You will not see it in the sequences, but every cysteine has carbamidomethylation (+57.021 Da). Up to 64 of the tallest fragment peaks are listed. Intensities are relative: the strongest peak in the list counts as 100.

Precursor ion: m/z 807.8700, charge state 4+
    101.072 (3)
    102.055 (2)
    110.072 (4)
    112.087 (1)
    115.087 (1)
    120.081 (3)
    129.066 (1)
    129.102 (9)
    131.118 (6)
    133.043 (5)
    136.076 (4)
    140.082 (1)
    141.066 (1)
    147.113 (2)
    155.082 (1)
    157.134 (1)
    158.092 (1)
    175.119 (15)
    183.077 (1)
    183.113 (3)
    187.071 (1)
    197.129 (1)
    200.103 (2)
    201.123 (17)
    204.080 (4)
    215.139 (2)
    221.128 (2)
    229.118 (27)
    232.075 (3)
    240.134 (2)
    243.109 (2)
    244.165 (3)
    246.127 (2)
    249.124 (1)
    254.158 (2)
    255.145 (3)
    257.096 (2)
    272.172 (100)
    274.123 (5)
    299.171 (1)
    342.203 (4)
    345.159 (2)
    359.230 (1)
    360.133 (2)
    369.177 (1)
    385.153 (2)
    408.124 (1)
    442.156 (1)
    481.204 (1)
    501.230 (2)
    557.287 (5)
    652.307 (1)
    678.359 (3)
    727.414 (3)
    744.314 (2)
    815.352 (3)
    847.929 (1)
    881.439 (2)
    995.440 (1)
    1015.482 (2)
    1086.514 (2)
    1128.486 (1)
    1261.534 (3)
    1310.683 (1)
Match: VELCAQGSADLAHLDDGPYEAGGEKEQDPR as its M+1 isotope
Confidence in the match: 60%
Precursor neutral mass: 3227.451 Da (M+1 peak)
Ion assignments: immonium Q 101.072 | immonium E 102.055 | immonium H 110.072 | immonium R-NH3 112.087 | AG internal 129.066 | immonium C(cam) 133.043 | immonium Y 136.076 | GP internal 155.082 | y1-NH3 158.092 | y1 175.119 | AD internal 187.071 | AQ internal 200.103 | a2 201.123 | CA-CO internal 204.080 | b2 229.118 | CA internal 232.075 | LC-CO internal 246.127 | y4-H2O²⁺ 249.124 | y2-NH3 255.145 | y2 272.172 | LC internal 274.123 | b3 342.203 | LCA internal 345.159 | CAQ internal 360.133 | HLDD internal 481.204 | KEQD internal 501.230 | y9 1015.482 | y10 1086.514

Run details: Sample: Homo sapiens. Recorded for this sample: material: tumor-near breast tissue section; clinical group: breast adenocarcinoma; method: label-free LC-MS/MS, Q Exactive. Cleavage enzyme: trypsin. Fragmentation by HCD.